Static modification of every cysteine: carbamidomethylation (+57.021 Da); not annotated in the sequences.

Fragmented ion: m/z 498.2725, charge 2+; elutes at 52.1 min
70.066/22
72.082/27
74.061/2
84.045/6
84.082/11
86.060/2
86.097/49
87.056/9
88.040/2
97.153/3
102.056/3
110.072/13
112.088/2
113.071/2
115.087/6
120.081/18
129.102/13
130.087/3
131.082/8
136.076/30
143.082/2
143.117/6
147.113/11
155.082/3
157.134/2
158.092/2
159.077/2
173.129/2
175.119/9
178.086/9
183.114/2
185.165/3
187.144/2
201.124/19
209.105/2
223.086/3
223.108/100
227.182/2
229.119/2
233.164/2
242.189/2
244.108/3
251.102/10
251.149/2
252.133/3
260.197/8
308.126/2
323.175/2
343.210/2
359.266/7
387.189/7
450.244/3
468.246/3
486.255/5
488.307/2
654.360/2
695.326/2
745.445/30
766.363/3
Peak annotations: y1 (147.11) | y2 (260.20) | y3 (359.27) | y4 (488.31) | y7 (745.45) | b2 (251.10) | b3 (308.13) | y1-18 (129.10) | y1-17 (130.09) | y2-18 (242.19) | a2 (223.11) | internal SL-28 (173.13) | internal SL-18 (183.11) | internal SL (201.12) | internal EV (229.12) | internal GSLE (387.19) | V immonium (72.08) | E-18 immonium (84.05) | K-17 immonium (84.08) | L/I immonium (86.10) | E immonium (102.06) | Y immonium (136.08)
Peptide matches: {"SYGSLEVLK": "almost certain"}
Mods: none; Formula: C45H74N10O15; Calculated mass: 994.5335 Da; Precursor mass error: -3.1 ppm; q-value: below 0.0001; Source protein: Amino acid ABC transporter ATP-binding protein, PAAT family (Pden_1028, A1B0U5); Residues: 10-18; Taxon: Paracoccus denitrificans; Order not fixed by the main ion series: S1-Y2, S4-L5

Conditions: The sample analysed here came from Paracoccus denitrificans PD1222. Sample conditions: strain: PD1222; material: cells; time: mid-exponential phase; extract: SDS lysate, tryptic peptides (SP3). Proteolysis was carried out with trypsin. Measurements were performed with Q Exactive as the instrument.